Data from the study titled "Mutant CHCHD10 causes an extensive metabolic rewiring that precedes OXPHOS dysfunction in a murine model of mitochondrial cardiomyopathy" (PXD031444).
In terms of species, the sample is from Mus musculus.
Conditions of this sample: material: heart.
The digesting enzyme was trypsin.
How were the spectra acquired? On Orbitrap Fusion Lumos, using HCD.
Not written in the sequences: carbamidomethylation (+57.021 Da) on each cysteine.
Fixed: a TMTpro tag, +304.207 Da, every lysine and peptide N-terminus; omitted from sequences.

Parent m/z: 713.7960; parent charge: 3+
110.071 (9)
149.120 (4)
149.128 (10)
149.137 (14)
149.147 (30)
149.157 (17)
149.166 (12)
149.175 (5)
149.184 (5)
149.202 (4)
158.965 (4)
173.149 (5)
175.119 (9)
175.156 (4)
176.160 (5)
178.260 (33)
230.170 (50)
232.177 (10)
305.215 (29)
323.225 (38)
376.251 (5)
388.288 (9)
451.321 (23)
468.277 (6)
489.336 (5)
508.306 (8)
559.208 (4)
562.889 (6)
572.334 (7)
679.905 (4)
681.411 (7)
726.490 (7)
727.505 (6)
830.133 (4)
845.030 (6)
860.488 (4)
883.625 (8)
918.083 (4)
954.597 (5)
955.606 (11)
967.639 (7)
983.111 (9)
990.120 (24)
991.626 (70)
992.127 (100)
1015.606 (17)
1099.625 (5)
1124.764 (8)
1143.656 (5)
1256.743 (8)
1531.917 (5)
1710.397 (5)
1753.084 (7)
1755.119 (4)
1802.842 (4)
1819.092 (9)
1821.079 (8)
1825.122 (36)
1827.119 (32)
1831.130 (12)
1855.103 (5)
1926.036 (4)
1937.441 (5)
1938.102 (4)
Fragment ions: {"y1 +K": 451.32, "y2 +K": 883.63, "y4 +QI": 1124.76, "y4++": 562.89, "b1 +Y": 468.28, "b3 +KD": 1015.61, "b3++": 508.31, "b4 +Q": 1143.66, "b4++": 572.33, "b5 +I": 1256.74, "b6++ +K": 845.03, "tag ion": 305.22}
Sequences that fit:
1. YKDQIKK (fairly confident)
Modifications: only the fixed ones
Calculated monoisotopic mass: 2138.3570 Da
Share of listed intensity explained: 16%
Cleavages seen: 5 of 6
Taxon: Mus musculus
Order not shown by the fragments: K2-D3